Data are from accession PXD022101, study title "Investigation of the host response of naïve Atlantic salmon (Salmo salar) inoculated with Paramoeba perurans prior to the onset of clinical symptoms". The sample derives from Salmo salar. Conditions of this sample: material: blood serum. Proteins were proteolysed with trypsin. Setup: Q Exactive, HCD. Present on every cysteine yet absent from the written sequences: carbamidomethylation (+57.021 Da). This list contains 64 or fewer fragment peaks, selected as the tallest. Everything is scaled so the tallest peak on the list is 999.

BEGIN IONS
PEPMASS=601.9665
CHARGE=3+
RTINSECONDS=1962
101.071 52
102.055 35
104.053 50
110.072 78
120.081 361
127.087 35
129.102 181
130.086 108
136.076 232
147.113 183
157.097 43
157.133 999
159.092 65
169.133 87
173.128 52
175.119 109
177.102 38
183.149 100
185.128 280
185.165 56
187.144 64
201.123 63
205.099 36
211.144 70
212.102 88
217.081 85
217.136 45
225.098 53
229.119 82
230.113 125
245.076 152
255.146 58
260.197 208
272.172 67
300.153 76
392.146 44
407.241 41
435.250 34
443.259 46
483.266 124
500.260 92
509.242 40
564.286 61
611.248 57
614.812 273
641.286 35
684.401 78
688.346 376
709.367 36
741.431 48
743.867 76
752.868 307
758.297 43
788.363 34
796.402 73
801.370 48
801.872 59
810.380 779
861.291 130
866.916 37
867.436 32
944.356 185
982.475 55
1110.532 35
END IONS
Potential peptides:
1. ALDEFTQWSSRPNPR, probability 99%
Mods: none
Theoretical neutral mass: 1802.8700 Da
Mass error: +4.3 ppm
Matched intensity: 67%
Backbone bonds with an ion: 10 of 14
Protein match: Lectin (LOC106597314, A0A1S3QVR5)
Residues: 90-104
Protein's organism: Salmo salar
Peptide ends: one end was not made by the enzyme
Fragment matches: 175.12 is y1, 272.17 is y2, 483.27 is y4, 500.26 is y8 2+, 564.29 is y9 2+, 614.81 is y10 2+, 688.35 is y11 2+, 752.87 is y12 2+, 810.38 is y13 2+, 866.92 is y14 2+, 185.13 is b2, 300.15 is b3, 255.15 is y2-NH3, 709.37 is y6-NH3, 796.40 is y7-NH3, 982.48 is y8-NH3, 743.87 is y12-H2O 2+, 801.37 is y13-H2O 2+, 801.87 is y13-NH3 2+, 157.13 is a2, 201.12 is int(LD-CO), 212.10 is int(PN), 217.08 is int(DE-CO), 229.12 is int(LD), 230.11 is int(TQ), 245.08 is int(DE), 392.15 is int(DEF), 101.07 is Q immonium, 102.06 is E immonium, 120.08 is F immonium, 159.09 is W immonium